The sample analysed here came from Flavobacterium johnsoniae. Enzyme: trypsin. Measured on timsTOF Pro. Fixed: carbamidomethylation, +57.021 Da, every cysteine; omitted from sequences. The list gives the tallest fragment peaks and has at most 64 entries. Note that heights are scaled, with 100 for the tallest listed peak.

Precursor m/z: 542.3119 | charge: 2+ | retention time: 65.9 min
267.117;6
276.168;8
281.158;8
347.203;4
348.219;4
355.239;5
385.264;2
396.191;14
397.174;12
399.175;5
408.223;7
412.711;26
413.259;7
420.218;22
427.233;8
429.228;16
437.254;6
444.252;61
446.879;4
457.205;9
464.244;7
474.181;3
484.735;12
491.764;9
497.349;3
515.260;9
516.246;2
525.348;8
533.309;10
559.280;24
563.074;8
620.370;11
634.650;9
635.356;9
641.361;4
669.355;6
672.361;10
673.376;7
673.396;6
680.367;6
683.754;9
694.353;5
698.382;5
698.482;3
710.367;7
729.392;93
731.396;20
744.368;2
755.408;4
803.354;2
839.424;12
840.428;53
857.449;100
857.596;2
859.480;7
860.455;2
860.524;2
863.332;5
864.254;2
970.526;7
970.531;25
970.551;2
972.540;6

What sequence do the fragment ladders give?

In neutral form, the 2+ precursor at m/z 542.3119 has a mass of 1082.609 Da.

y series, C-terminal residue first, counted from water plus a proton (19.018):
y2 276.168: +257.150 = a gap (could be E + K, or R + T, in either order)
y3 347.203: +71.035 = A
y4 444.252: +97.049 = P
y5 559.280: +115.028 = D
y6 672.361: +113.081 = L/I
y7 729.392: +57.031 = G
y8 857.449: +128.057 = Q
y9 970.531: +113.082 = L/I
Remaining mass between the last y ion and MH+: 113.09 = L/I

The b-ion series, read from the N-terminus, with a start of 1.007 (one proton):
b ion 355.239: +354.232 = residues left unassigned
b ion 525.348: +170.109 = a gap (could be A + V, or G + L/I, in either order)

The steps fix LLQGLDPA[257.150 Da], where a mass stands for residues that they leave open. L = Leu or Ile.

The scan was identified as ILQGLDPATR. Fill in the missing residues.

- TR: calculated 257.149, observed 257.150
Calculated mass 1082.608 Da; observed 1082.609 Da.

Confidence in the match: 0.99
Peak assignments:
m/z 276.168: y2
m/z 347.203: y3
m/z 444.252: y4
m/z 559.280: y5
m/z 672.361: y6
m/z 729.392: y7
m/z 857.449: y8
m/z 429.228: y8++
m/z 970.531: y9
m/z 355.239: b3
m/z 525.348: b5
m/z 427.233: y4-NH3
m/z 839.424: y8-H2O
m/z 840.428: y8-NH3
m/z 420.218: y8-H2O++
m/z 497.349: a5
m/z 533.309: precursor-H2O++